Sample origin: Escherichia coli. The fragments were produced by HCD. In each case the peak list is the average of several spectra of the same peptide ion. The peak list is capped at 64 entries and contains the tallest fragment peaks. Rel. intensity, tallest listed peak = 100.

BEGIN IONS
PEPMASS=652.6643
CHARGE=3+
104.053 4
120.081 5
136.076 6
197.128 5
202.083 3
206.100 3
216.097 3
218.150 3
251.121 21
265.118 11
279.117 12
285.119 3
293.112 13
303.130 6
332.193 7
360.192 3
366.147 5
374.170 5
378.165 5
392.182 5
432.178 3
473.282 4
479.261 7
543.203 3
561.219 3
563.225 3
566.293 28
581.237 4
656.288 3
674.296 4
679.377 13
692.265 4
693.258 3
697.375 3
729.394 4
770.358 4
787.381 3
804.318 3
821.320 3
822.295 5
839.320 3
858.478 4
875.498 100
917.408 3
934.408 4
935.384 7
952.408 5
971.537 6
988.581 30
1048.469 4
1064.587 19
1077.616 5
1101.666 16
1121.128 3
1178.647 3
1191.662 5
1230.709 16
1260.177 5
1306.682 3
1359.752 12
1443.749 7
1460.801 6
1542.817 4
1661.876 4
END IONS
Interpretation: M[Oxidation]FSNTEELLPVISFNAK (confidence 90%); MFSNTEELLP[Oxidation]VISFNAK (confidence 5%)
These differ only in where the modification sits.
PTMs: oxidation on M1 | Elemental formula: C88H138N20O28S | Calculated monoisotopic mass: 1954.9710 Da | Share of listed intensity explained: 54% | Bonds covered: 12 of 16 | Protein match: Serine/threonine kinase YeaG (yeaG, P0ACY3) | Order not shown by the fragments: M1-F2, S3-N4, P10-V11, A16-K17
Matched peaks (best match): 218.150 (y2), 332.193 (y3), 479.261 (y4), 566.293 (y5), 679.377 (y6), 875.498 (y8), 988.581 (y9), 1101.666 (y10), 1230.709 (y11), 1359.752 (y12), 1460.801 (y13), 1661.876 (y15), 858.478 (y8-17), 197.128 (internal PV), 202.083 (internal SN), 216.097 (internal NT), 285.119 (internal SNT-18), 303.130 (internal SNT), 432.178 (internal SNTE), 104.053 (Imm-M), 120.081 (Imm-F)